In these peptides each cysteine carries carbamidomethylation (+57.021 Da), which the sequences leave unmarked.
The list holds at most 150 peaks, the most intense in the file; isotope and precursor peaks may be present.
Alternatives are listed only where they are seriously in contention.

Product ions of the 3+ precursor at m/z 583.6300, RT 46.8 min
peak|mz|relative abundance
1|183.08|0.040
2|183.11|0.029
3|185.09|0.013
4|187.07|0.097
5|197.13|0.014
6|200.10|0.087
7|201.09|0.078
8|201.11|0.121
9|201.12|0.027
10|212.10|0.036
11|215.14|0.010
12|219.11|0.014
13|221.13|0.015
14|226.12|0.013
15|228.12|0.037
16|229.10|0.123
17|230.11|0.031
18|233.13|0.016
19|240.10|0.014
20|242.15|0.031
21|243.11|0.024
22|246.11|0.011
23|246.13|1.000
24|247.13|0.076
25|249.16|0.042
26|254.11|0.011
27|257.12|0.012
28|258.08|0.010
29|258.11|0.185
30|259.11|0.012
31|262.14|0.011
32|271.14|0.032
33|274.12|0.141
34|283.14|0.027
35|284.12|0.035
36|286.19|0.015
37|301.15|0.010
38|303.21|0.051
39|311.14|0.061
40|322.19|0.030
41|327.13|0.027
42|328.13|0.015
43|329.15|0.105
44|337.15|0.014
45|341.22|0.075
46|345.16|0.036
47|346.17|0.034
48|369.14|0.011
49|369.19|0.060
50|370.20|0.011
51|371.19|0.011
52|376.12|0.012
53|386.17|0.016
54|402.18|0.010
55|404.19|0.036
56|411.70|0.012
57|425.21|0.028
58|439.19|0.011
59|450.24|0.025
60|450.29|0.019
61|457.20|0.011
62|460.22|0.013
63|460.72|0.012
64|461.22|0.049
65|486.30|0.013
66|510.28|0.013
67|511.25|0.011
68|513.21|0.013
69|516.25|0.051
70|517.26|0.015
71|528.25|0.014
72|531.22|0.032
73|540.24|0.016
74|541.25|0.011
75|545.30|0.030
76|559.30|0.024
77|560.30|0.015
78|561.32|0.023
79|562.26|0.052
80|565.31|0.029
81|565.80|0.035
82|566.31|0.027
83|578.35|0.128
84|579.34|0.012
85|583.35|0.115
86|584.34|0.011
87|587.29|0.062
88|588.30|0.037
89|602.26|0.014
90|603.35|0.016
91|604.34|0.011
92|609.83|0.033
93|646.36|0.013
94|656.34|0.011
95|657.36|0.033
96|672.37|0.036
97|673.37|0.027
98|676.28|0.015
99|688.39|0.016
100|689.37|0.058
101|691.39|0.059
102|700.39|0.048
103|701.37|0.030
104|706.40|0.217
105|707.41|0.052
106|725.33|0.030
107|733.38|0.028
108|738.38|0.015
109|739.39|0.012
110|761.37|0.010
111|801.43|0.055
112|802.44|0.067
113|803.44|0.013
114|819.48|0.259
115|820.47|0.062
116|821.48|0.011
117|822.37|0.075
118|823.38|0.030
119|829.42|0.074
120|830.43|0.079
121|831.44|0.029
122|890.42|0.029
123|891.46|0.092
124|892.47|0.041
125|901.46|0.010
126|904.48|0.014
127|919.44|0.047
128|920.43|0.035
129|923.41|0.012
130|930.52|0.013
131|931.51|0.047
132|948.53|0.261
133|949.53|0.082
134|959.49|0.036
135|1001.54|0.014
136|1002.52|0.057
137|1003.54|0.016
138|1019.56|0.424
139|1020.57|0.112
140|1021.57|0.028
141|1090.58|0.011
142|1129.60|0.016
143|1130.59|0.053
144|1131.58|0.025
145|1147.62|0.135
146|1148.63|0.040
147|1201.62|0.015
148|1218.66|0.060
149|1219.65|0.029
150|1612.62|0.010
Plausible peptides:
- CIAGEAQAELQQFRK [99%]
Modified residues: only the fixed ones
Intensity explained: 59%
Cleavages seen: 11 of 14
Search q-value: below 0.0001
Protein: Uncharacterized protein (LMXM_29_2560, E9B126)
Precursor neutral mass: 1747.868 Da
Order not shown by the fragments: C1-I2, Q12-F13, R14-K15
Peaks accounted for:
183.08: int(EA-H2O)
187.07: int(GE)
200.10: int(AQ)
201.09: int(EA)
240.10: int(AGE-H2O)
242.15: int(LQ)
246.13: a2
247.13: a2 isotope
257.12: int(QQ)
258.11: int(AGE)
259.11: int(AGE) isotope
271.14: int(AQA)
274.12: b2
286.19: y2-NH3
303.21: y2
311.14: int(EAQ-H2O)
329.15: int(EAQ)
345.16: b3
371.19: int(ELQ)
386.17: int(GEAQ)
402.18: b4
404.19: int(QQF)
510.28: y8 2+
513.21: b5-H2O
531.22: b5
565.31: y9-H2O 2+
565.80: y9-NH3 2+
566.31: y9-NH3 2+ isotope
578.35: y4
602.26: b6
609.83: y10 2+
689.37: y5-NH3
706.40: y5
707.41: y5 isotope
738.38: y13 2+
819.48: y6
930.52: y7-H2O
948.53: y7
949.53: y7 isotope
1019.56: y8
1020.57: y8 isotope
1021.57: y8 2nd isotope
1129.60: y9-H2O
1130.59: y9-NH3
1131.58: y9-NH3 isotope
1147.62: y9
1148.63: y9 isotope
1201.62: y10-NH3
1218.66: y10

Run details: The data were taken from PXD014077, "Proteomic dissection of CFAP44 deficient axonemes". The sample was obtained from Leishmania mexicana MHOM/GT/2001/U1103. Sample conditions: strain: MHOM/GT/2001/U1103 Cas9 T7; material: flagellar skeletons (axonemes) of promastigotes; genotype: parental (Cas9 T7); extract: detergent- and salt-insoluble flagellar skeleton fraction. The proteins underwent trypsin digestion. Instrument: Q Exactive (fragmentation by HCD).